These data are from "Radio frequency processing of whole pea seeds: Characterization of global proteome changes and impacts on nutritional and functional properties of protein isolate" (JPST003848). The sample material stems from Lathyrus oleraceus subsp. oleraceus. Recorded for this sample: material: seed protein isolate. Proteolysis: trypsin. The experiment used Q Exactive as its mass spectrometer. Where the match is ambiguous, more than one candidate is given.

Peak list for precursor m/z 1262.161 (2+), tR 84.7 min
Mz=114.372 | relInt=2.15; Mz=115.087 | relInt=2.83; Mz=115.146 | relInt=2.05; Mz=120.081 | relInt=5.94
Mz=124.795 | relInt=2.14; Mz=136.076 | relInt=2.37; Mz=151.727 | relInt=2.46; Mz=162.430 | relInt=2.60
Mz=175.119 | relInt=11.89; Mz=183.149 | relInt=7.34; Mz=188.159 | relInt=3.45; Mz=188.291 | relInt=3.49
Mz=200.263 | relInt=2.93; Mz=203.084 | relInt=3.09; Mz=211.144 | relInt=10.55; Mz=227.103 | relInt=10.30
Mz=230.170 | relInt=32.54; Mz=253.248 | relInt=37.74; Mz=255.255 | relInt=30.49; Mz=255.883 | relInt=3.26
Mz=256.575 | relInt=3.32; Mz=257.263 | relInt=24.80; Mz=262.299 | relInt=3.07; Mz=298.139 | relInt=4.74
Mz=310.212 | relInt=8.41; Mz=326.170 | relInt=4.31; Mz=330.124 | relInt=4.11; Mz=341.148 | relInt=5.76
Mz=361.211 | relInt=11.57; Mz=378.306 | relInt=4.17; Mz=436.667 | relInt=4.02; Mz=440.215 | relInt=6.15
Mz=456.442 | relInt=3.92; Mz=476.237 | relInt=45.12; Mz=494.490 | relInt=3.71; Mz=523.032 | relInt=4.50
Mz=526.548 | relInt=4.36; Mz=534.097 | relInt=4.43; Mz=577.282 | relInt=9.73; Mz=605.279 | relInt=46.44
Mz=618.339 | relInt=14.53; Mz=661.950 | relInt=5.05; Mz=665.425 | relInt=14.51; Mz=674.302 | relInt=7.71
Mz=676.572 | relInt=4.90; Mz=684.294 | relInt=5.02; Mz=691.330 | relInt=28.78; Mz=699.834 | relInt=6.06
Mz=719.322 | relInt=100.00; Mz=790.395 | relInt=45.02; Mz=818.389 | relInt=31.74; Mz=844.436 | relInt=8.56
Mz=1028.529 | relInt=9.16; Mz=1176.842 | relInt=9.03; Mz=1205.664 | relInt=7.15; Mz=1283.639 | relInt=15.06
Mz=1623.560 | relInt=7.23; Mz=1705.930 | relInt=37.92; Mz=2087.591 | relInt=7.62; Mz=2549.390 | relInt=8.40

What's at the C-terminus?
R, arginine.

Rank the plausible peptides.
[+229.1629]-MDENVPLVIPEVNPEAMAGIR
Certainty: 99%

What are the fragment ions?
175.119 [y1] | 183.149 [int PL-CO] | 203.084 [int AM] | 211.144 [int PL] | 227.103 [int PE] | 230.170 [tag ion] | 298.139 [int PEA] | 310.212 [int VPL] | 326.170 [int PEV] | 341.148 [int NPE] | 361.211 [b1] | 440.215 [int ENVP] | 476.237 [b2] | 577.282 [a3] | 605.279 [b3] | 618.339 [y6] | 691.330 [a4] | 719.322 [b4] | 790.395 [a5] | 818.389 [b5] | 844.436 [y8] | 1028.529 [b7] | 1283.639 [y12] | 1705.930 [y16]

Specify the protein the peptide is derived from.
aspartate-semialdehyde dehydrogenase (KIW84_070154, A0A9D4VFF3, Pisum sativum), residues 138 to 158.

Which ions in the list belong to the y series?
y1, y6, y8, y12 and y16.

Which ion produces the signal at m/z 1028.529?
The ion b7 gives the peak at m/z 1028.529; it corresponds to the first 7 residues (MDENVPL), charge 1+.

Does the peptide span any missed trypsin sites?
None.